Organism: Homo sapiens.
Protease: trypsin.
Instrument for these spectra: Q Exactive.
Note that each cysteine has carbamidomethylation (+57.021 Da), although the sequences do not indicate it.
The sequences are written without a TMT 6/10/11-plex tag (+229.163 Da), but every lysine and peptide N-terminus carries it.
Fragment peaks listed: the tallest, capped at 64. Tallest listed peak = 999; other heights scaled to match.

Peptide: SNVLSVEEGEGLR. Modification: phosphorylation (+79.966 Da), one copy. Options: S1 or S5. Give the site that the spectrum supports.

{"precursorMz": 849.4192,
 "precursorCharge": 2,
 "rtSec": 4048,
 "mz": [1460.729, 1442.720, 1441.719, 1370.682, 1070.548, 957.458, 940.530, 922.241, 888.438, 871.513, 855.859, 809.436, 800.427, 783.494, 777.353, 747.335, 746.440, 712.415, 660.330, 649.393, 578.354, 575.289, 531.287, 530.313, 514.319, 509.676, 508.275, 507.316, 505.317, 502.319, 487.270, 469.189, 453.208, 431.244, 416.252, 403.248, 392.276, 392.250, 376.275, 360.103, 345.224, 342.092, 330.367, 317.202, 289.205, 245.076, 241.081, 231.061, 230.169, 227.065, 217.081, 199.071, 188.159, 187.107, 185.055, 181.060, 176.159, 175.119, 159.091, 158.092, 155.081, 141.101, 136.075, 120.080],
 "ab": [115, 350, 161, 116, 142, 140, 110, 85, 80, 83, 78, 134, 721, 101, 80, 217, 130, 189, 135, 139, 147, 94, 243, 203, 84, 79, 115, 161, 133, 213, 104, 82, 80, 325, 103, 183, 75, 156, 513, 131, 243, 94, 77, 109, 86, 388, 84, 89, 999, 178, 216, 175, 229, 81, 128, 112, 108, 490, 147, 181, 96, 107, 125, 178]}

With the modification on S5 there is a fit to b1 at 317.202, b2 at 431.244 and b3 at 530.313; with it on S1 there is not. The site of modification is S5; the peptide is SNVLS(+79.97)VEEGEGLR.

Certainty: 0.99
Labelled peaks:
- y1, 175.119
- y3, 345.224
- y5, 531.287
- y6, 660.330
- y8, 888.438
- b1, 317.202
- b2, 431.244
- b3, 530.313
- y1-NH3, 158.092
- y9-H3PO4, 957.458
- y10-H3PO4, 1070.548
- b5-H3PO4, 712.415
- b7-H3PO4, 940.530
- a1, 289.205
- a2, 403.248
- a3, 502.319
- precursor-H3PO4^2+, 800.427
- intact tag, 230.169